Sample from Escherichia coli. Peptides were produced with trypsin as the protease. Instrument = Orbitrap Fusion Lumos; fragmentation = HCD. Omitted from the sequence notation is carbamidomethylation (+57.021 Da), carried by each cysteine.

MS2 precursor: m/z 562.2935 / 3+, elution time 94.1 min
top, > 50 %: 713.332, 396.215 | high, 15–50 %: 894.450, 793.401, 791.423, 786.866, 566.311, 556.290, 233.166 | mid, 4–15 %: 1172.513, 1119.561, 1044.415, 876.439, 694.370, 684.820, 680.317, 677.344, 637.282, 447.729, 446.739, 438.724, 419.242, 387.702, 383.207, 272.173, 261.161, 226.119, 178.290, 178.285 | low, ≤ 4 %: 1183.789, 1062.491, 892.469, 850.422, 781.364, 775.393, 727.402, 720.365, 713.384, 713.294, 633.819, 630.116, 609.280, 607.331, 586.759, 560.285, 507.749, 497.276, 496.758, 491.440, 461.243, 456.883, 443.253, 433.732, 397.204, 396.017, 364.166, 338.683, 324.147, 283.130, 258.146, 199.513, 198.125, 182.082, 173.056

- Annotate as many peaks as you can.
  y2 272.173, y3 419.242, y4 566.311, y5 694.370, y6 791.423, y6(2+) 396.215, y7 892.469, y7(2+) 446.739, y10(2+) 607.331, b2 173.056, b5 609.280, b6 680.317, b7 793.401, b7(2+) 397.204, b8 894.450, b8(2+) 447.729, b10 1119.561, b10(2+) 560.285, b11(2+) 633.819, y5-NH3 677.344, y6-NH3(2+) 387.702, b7-H2O 775.393, b8-H2O 876.439, b8-H2O(2+) 438.724, a3 258.146, p-H2O(3+) 556.290, int PQ-CO 198.125, int PQ 226.119, int WH 324.147

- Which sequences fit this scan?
  N(+0.98)GLWHALTPQFFPR
Estimated confidence: 99%

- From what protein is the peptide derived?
  2-C-methyl-D-erythritol 4-phosphate cytidylyltransferase (ispD, Q8X7Y4), residues 158 to 171.